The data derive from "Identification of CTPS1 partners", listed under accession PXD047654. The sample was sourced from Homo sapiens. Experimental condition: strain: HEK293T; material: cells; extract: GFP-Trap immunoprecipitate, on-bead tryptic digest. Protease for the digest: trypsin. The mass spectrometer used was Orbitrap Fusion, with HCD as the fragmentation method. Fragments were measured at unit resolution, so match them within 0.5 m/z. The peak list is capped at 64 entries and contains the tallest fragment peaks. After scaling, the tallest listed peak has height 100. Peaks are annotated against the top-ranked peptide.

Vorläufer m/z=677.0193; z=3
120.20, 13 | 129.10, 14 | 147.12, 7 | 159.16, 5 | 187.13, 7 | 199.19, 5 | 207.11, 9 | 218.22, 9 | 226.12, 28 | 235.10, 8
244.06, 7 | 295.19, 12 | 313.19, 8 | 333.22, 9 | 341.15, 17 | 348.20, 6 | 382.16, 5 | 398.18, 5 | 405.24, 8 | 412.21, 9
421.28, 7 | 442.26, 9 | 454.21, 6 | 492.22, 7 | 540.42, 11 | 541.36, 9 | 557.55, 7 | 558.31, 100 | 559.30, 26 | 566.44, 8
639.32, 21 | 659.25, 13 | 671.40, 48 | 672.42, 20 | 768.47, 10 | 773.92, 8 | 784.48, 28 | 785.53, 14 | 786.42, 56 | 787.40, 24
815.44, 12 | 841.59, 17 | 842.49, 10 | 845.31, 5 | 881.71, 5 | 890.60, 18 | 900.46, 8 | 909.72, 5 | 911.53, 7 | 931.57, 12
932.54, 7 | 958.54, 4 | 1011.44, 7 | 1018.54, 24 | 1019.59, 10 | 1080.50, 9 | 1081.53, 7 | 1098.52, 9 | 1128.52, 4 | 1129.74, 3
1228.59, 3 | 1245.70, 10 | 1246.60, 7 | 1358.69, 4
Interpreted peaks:
ion	m/z
immonium F	120.20
y1-H2O	129.10
y1	147.12
y2	218.22
y3	333.22
b3	405.24
b7^2	442.26
b4	492.22
y5	558.31
y5 M+1	559.30
b5	639.32
y6	671.40
y6 M+1	672.42
b6-H2O	768.47
y7	784.48
y7 M+1	785.53
b6	786.42
b6 M+1	787.40
y8	931.57
y8 M+1	932.54
b8	1011.44
y9	1018.54
y9 M+1	1019.59
b9-H2O	1080.50
b9	1098.52
b10-NH3	1228.59
b10	1245.70
b10 M+1	1246.60
b11	1358.69
Best match: KEFSFFPQSFILPQDAK (very strong, 99%)
PTMs: none | Molecular formula: C98H141N21O26 | Error: +0.2 ppm | Explained intensity: 63% | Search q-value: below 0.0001 | Protein match: Tubulin monoglutamylase TTLL4 (TTLL4, Q14679) | Protein's organism: Homo sapiens